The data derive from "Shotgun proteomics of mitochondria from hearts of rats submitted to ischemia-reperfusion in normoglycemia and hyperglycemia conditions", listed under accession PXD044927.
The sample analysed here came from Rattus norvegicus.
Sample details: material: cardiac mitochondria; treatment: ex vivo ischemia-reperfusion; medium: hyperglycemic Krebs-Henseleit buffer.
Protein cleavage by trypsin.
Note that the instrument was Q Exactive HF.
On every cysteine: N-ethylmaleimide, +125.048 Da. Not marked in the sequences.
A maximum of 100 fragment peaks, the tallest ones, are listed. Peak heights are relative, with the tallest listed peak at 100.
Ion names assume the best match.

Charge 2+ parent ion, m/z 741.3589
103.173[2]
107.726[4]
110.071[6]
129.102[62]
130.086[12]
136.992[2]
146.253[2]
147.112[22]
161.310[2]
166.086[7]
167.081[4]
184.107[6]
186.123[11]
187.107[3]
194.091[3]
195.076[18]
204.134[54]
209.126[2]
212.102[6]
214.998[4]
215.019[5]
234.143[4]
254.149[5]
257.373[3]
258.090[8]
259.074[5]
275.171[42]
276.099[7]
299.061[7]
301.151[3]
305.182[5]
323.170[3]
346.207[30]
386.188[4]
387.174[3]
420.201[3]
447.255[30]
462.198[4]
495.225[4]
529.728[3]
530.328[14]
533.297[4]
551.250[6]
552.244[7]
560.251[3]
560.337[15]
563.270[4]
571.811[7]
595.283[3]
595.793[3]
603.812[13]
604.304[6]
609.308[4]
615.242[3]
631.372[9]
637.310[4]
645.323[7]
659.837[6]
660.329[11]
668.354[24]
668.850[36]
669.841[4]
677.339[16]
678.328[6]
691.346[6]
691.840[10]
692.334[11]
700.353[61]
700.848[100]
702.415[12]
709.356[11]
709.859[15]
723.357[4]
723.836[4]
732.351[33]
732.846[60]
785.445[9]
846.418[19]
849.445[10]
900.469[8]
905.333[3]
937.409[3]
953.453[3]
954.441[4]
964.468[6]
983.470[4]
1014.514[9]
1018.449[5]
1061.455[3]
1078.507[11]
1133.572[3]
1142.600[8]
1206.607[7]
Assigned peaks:
ion	m/z
y1	147.112
y2	204.134
y3	275.171
y4	346.207
y5	447.255
y6	560.337
y7	631.372
y8	702.415
y9	849.445
y10	964.468
y11	1078.507
y12	1206.607
y12++	603.812
y13++	677.339
b2	276.099
y1-H2O	129.102
y1-NH3	130.086
y2-H2O	186.123
y2-NH3	187.107
y9-CH4SO	785.445
y11-CH4SO	1014.514
y12-CH4SO++	571.811
y13-CH4SO++	645.323
b2-CH4SO	212.102
b2-H2O	258.090
b2-NH3	259.074
b3-H2O	386.188
b3-NH3	387.174
b8-NH3	905.333
b9-NH3	1018.449
b10-NH3++	560.251
prec-CH4SO++	709.356
prec-H2O++	732.351
prec-NH3++	732.846
internal TAAG	301.151
prec-CH4SO++ M+1	709.859
Call: QM(ox)KNDM(ox)AALTAAGK
Estimated confidence: 99%
Modifications: oxidation on M2 and oxidation on M6
Chemical formula: C59H104N18O22S2
Theoretical neutral mass: 1480.7014 Da
Precursor error: +1.2 ppm
Explained intensity: 53%
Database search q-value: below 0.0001
Neutral mass: 1480.703 Da
Residues the ladder does not order: none